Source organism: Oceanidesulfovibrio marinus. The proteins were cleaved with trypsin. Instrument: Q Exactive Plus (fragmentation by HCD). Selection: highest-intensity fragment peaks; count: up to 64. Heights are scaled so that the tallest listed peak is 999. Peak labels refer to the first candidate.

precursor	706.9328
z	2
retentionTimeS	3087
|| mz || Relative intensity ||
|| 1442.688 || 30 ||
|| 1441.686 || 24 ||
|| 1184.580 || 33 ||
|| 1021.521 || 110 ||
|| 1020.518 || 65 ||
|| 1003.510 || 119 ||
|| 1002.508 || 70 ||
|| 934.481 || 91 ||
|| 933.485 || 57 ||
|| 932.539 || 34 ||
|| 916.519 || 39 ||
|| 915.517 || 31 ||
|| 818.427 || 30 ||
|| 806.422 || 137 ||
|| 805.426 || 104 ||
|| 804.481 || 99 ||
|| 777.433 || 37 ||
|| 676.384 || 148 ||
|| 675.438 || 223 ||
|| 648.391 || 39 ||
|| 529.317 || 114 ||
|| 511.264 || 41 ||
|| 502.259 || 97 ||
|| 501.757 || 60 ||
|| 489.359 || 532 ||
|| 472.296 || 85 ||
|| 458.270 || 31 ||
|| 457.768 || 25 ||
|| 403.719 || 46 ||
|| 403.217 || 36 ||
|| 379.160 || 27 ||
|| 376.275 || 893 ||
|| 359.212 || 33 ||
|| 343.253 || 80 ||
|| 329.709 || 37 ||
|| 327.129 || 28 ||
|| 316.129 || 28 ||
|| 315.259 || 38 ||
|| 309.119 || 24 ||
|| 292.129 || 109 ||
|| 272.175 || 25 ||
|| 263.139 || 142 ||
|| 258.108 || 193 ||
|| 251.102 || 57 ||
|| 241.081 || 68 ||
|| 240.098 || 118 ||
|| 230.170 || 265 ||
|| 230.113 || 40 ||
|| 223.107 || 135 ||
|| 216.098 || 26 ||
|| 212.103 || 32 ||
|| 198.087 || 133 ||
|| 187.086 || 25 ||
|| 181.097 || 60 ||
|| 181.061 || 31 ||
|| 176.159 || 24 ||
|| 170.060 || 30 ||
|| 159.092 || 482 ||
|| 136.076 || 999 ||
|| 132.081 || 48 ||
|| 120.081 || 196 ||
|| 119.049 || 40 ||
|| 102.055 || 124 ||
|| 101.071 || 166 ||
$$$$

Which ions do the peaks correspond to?
y1 +K[+229.1629] 376.275
y2 +L 489.359
b1 +[+229.1629]-E 359.212
b5 777.433
imm E 102.055
imm F 120.081
imm Y 136.076
intact tag 230.170

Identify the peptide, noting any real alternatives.
[+229.1629]-EYLAAFLK[+229.1629] - high
Probable second peptide in the scan: [+229.1629]-IEGFEQSYQEWLK[+229.1629] [z=3] - b2 472.296, b3 529.317, y3 675.438, b4 676.384, y4 804.481, b5 805.426, y5 932.539, b6 933.485, b7 1020.518